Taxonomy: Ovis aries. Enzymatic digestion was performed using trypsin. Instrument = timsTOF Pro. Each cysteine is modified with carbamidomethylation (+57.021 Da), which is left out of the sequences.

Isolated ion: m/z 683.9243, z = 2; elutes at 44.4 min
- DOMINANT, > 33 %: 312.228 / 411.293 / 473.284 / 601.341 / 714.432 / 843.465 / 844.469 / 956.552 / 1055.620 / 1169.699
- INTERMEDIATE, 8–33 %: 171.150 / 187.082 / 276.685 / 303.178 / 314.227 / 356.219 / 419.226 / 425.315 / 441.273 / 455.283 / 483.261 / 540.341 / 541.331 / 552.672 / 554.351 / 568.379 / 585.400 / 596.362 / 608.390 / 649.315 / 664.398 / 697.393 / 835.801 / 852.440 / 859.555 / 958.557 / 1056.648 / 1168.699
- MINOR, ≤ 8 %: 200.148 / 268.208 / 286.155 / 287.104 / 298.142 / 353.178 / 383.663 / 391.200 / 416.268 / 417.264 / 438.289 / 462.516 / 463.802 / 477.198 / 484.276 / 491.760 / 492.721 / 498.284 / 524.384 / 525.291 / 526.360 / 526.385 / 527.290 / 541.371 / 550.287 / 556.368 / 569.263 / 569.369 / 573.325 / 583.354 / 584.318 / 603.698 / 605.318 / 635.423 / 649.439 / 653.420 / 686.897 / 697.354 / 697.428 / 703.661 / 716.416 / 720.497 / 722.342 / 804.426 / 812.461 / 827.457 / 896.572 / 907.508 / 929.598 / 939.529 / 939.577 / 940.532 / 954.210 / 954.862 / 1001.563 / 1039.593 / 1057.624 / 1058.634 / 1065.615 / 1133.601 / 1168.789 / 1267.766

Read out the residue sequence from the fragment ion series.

Given a precursor m/z of 683.9243 and a charge of 2+, the neutral mass equals 1365.834 Da.

y ions read from the C-terminal end; the starting point is water plus a proton (19.018):
y2 303.178: +284.160 = possibly Q + R
y3 416.268: +113.090 = L/I
y4 473.284: +57.016 = G
y5 601.341: +128.057 = Q
y6 714.432: +113.091 = L/I
y7 843.465: +129.033 = E
y8 956.552: +113.087 = L/I
y9 1055.620: +99.068 = V
y10 1168.699: +113.079 = L/I
y11 1267.766: +99.067 = V
Mass difference, last y ion to MH+: 99.08 = V

b ladder from the N-terminus, baseline proton = 1.007:
b(n) 312.228: +311.221 = an unread stretch
b(n) 411.293: +99.065 = V
b(n) 524.384: +113.091 = L/I
b(n) 653.420: +129.036 = E

Partial sequence: VVLVLELQGL{284.160}. Mass does not tell L from I, so L stands for either.

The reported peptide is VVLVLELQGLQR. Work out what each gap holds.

QR accounts for the 284.160 gap (calc. 284.160).
The peptide's calculated mass is 1365.834 Da.

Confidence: 0.99
What each peak is: 171.150 [a2] | 286.155 [y2-NH3] | 303.178 [y2] | 312.228 [b3] | 356.219 [internal LEL] | 411.293 [b4] | 416.268 [y3] | 425.315 [internal VLVL] | 455.283 [internal LVLE] | 473.284 [y4] | 484.276 [internal LELQ] | 524.384 [b5] | 584.318 [y5-NH3] | 601.341 [y5] | 635.423 [b6-H2O] | 653.420 [b6] | 697.393 [y6-NH3] | 714.432 [y6] | 843.465 [y7] | 939.529 [y8-NH3] | 956.552 [y8] | 1055.620 [y9] | 1168.699 [y10] | 1267.766 [y11]